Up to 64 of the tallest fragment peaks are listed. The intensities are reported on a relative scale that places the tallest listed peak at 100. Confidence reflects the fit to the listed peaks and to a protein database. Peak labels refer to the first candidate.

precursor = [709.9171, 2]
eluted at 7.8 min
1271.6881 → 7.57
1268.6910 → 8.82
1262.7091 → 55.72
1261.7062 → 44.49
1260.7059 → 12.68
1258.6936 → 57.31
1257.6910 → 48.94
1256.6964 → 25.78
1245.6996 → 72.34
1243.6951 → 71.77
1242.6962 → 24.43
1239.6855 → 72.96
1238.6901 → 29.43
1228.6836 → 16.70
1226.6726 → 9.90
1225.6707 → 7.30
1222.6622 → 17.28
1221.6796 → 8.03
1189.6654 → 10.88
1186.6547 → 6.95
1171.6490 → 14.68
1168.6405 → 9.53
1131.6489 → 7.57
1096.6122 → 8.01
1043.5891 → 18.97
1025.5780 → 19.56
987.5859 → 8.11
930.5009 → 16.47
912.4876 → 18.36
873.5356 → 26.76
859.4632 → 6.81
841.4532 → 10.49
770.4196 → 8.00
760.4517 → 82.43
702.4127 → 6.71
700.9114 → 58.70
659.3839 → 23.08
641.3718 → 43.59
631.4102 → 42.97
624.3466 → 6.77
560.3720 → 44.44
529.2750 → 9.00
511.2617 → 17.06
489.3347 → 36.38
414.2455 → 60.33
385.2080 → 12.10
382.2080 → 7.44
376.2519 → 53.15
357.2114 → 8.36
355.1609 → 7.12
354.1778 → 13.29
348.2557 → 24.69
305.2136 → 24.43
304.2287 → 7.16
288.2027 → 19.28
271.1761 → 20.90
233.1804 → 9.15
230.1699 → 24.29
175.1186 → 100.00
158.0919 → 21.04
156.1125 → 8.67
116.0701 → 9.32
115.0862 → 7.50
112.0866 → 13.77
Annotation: 175.12 (y1 +R) | 288.20 (y2 +L) | 659.38 (y5 +LEE) | 930.50 (y7 +DR) | 1043.59 (y8 +L) | 376.25 (b1 +[+304.2071]-A) | 489.33 (b2 +L) | 760.45 (b4 +DR) | 873.54 (b5 +L) | 1131.65 (b7 +EE) | 158.09 (y1-NH3) | 271.18 (y2-NH3) | 641.37 (y5-H2O) | 912.49 (y7-H2O) | 1025.58 (y8-H2O) | 348.26 (a1) | 700.91 (p-H2O²⁺) | 112.09 (Imm-R-NH3) | 305.21 (intact tag)
Candidate peptides: {"[+304.2071]-ALDRLEELR": "highly likely"}
Formula: C55[13C]7H108N16[15N]2O19
Calculated mass: 1417.8214 Da
Explained intensity: 39%
Bond coverage: 6 of 8
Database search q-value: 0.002
Protein match: Dystonin (DST, Q03001)
Protein's organism: Homo sapiens
Observed mass: 1417.820 Da
Specificity: one end was not made by the enzyme

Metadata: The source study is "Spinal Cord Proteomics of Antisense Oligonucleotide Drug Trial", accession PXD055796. Source organism: Homo sapiens. The sample: run type: fraction series; material: spinal cord tissue; extract: high-pH reversed-phase peptide fraction; fraction: 86. Digestion: trypsin. These are HCD spectra acquired on Orbitrap Astral.